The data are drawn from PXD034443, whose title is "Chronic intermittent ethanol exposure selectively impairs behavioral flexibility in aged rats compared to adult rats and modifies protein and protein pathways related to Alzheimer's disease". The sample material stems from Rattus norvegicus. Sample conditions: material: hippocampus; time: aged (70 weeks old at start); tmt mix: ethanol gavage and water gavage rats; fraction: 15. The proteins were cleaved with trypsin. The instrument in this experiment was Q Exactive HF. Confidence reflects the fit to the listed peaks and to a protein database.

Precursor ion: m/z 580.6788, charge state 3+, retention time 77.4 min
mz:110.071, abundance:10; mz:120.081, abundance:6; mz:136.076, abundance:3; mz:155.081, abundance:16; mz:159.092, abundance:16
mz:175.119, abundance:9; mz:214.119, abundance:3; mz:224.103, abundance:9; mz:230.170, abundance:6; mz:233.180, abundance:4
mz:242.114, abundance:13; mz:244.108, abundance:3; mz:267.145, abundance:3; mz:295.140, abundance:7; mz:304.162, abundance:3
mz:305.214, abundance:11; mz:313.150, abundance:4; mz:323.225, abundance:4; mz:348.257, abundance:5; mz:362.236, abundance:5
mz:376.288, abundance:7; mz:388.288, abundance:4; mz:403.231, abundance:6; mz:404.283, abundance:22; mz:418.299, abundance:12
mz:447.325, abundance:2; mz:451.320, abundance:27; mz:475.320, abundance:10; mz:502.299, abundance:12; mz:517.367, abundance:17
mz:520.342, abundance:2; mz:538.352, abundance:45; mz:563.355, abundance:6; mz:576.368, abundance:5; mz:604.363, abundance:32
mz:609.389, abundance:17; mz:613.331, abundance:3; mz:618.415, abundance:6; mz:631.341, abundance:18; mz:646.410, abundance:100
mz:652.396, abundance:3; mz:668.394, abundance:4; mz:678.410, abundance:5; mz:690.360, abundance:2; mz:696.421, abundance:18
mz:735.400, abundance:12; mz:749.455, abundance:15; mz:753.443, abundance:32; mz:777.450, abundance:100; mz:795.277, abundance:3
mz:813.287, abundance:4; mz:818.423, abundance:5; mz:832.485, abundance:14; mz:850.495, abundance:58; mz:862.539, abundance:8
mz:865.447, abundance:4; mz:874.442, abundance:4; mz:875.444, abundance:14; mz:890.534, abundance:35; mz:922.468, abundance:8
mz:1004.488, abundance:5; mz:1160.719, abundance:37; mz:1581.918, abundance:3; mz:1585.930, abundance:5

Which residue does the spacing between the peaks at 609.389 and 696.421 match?
gap=87.032; residue=serine (S); residue mass=87.032

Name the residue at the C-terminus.
That is lysine (K).

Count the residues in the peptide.
11 residues.

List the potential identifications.
(tmtpro)-VLEMLPGSASK(tmtpro) 99%

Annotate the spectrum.
451.320 (y1 +K(tmtpro)), 538.352 (y2 +S), 609.389 (y3 +A), 696.421 (y4 +S), 753.443 (y5 +G), 850.495 (y6 +P), 404.283 (b1 +(tmtpro)-V), 517.367 (b2 +L), 646.410 (b3 +E), 777.450 (b4 +M), 890.534 (b5 +L), 520.342 (y2-H2O), 678.410 (y4-H2O), 832.485 (y6-H2O), 376.288 (a1), 618.415 (a3), 749.455 (a4), 862.539 (a5), 155.081 (PG internal), 224.103 (PGS-H2O internal), 242.114 (PGS internal), 313.150 (PGSA internal), 305.214 (cleaved tag)

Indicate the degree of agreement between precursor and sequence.
Referenced to the computed m/z of 580.6789, the error is -0.2 ppm.

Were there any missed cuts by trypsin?
None.

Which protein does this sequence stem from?
CRK SH3-binding GNRP (Rapgef1, F1M8L9), residues 137 to 147; it is shared, with other genes numbering 1.

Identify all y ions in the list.
y1, y2, y3, y4, y5 and y6.